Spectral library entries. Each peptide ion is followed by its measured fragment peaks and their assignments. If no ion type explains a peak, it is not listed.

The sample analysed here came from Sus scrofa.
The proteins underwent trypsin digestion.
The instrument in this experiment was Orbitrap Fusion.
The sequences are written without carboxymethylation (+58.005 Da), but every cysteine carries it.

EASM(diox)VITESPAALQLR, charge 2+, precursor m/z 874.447
175.120	7	y1
233.060	4	int SM(diox)-H2O
251.072	10	int SM(diox)
288.206	4	y2
322.110	4	int ASM(diox)
350.141	11	int SM(diox)V
416.266	6	y3
421.179	4	int ASM(diox)V
433.143	18	b4-H2O
451.154	14	b4
522.230	9	a5
529.351	5	y4
532.214	14	b5-H2O
550.224	15	b5
600.388	4	y5
645.297	4	b6-H2O
663.312	4	b6
746.346	3	b7-H2O
768.481	47	y7
855.513	62	y8
984.557	38	y9
1085.606	100	y10
1180.673	3	y11-H2O
1198.691	60	y11
1297.760	12	y12
1460.785	4	y13
Reliability: fairly high

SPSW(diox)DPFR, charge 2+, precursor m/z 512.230
120.080	8	immonium F
157.096	47	a2
175.118	13	y1
185.091	28	b2
254.113	4	b3-H2O
272.123	4	b3
322.188	3	y2
402.214	3	y3-NH3
411.178	3	y6-H2O++
419.239	100	y3
421.134	3	int SW(diox)D
459.706	5	y7-H2O++
468.713	99	y7++
490.193	3	b4
503.223	14	parent-H2O++
518.186	17	int PSW(diox)D
534.266	20	y4
605.220	14	b5
735.312	8	y5-NH3
752.335	16	y5
821.359	4	y6-H2O
839.366	67	y6
849.342	4	b7
Reliability: fairly high